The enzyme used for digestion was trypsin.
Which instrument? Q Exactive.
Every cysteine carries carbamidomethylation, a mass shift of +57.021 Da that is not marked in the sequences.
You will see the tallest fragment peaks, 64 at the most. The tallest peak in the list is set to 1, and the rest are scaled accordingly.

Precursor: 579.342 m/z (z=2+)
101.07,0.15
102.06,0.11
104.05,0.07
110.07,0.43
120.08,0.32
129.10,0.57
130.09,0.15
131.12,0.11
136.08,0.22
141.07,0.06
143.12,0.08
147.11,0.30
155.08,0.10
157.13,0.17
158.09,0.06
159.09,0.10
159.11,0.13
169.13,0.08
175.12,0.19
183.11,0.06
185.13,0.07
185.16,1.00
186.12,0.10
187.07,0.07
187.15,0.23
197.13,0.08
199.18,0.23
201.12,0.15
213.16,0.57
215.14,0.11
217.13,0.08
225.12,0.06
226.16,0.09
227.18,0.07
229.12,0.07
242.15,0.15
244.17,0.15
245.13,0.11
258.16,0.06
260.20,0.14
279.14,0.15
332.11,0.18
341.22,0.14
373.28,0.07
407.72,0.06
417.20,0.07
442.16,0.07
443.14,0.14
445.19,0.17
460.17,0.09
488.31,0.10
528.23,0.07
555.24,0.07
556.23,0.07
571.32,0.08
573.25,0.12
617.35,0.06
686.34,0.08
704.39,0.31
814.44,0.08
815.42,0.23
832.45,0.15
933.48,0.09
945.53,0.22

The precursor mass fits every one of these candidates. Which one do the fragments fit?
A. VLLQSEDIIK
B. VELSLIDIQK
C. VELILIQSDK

Answer A: VLLQSEDIIK.

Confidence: confident
Peak assignments:
imm(Q) 101.07
imm(E) 102.06
y1-18 129.10
y1-17 130.09
y1 147.11
a2 185.16
b2 213.16
y2 260.20
int(SED) 332.11
y3 373.28
y7-18^2 407.72
int(SEDI) 445.19
int(QSED) 460.17
y4 488.31
y5 617.35
y6 704.39
y7-18 814.44
y7-17 815.42
y7 832.45
y8 945.53